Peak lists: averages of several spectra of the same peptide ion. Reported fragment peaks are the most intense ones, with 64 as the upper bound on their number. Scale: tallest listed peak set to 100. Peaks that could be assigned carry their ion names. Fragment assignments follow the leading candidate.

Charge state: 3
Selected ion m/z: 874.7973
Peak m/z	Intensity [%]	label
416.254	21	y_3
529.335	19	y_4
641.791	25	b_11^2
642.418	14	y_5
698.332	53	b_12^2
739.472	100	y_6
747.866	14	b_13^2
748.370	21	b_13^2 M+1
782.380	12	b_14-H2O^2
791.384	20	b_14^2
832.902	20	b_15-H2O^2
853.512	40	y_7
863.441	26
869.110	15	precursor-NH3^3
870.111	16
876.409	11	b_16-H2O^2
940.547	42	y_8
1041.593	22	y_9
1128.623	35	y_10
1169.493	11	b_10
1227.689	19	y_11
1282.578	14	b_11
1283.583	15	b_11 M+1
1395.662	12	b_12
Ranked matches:
1. ELDDPHTFVDLLVSTSNPLLQLR (prob. 99%)
Mods: none
Molecular formula: C117H188N30O38

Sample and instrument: The sample material stems from Zea mays. Fragmentation was carried out by CID.